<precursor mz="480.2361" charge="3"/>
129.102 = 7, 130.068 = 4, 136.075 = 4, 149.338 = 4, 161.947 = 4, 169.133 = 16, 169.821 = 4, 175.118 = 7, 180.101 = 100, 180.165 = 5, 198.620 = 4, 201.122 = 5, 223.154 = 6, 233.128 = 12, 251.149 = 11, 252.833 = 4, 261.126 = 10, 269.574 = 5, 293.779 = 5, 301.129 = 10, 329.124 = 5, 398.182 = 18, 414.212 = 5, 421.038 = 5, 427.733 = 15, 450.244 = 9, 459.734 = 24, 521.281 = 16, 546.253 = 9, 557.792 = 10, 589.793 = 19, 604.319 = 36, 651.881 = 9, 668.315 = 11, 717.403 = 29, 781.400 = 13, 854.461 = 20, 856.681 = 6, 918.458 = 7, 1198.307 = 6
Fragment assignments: 175.118 -> y1 +R; 450.244 -> y4 +GAF; 521.281 -> y5 +A; 668.315 -> y6 +M[Oxidation]; 781.400 -> y7 +I; 918.458 -> y8 +H; 459.734 -> y8++; 589.793 -> y10++ +PY; 261.126 -> b2 +LM[Oxidation]; 604.319 -> y6-CH4SO; 717.403 -> y7-CH4SO; 854.461 -> y8-CH4SO; 427.733 -> y8-CH4SO++; 557.792 -> y10-CH4SO++; 233.128 -> a2; 398.182 -> int(PYH); 414.212 -> int(YHI); 136.075 -> immonium Y
Proposed peptides:
* LM[Oxidation]PYHIM[Oxidation]AGAFR (99%)
Chemical formula: C65H99N17O16S2; Precursor mass error: -2.3 ppm; Share of listed intensity explained: 53%; Observed mass: 1437.686 Da; Residues whose order the peaks leave open: L1-M2, P3-Y4, G9-F11

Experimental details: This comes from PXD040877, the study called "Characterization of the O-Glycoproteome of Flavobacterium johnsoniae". The sample comes from Flavobacterium johnsoniae UW101. Sample conditions: strain: UW101; extract: SDS-PAGE gel bands, trypsin digest. Enzyme used for proteolysis: trypsin. What were the spectra measured on? Orbitrap Fusion Lumos.